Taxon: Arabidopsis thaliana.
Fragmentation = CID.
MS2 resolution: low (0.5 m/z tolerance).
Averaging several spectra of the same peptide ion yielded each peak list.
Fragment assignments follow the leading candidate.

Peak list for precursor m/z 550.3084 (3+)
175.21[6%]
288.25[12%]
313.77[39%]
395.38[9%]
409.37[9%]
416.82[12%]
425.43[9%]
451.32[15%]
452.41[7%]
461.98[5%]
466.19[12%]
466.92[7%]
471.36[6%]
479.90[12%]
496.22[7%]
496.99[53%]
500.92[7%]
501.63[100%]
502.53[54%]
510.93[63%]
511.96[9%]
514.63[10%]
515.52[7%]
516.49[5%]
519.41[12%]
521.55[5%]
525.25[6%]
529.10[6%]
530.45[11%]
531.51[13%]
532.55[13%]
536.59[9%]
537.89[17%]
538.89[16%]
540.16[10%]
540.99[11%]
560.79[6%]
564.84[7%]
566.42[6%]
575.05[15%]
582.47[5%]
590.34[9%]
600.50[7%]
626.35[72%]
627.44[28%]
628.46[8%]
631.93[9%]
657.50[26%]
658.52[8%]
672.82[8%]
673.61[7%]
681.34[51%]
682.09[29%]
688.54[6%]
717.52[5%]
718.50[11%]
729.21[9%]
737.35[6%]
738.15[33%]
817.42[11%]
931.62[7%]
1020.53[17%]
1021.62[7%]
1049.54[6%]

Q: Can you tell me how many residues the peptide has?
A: Peptide length = 12 residues.

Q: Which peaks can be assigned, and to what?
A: y1 175.21 | y2 288.25 | y5 600.50 | y6 657.50 | y7 817.42 | y7++ 409.37 | y8 931.62 | y8++ 466.19 | y9++ 530.45 | b2 519.41 | b3 590.34 | b4 718.50 | b5++ 416.82 | b6++ 496.99 | b7 1049.54 | b7++ 525.25 | b8++ 575.05 | b9++ 631.93 | b10++ 681.34 | b11++ 738.15 | y5-H2O 582.47 | y6 isotope 658.52

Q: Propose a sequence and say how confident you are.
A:
#1 [+304.2054]-TLAQNC[+57.0215]GVNVIR 99%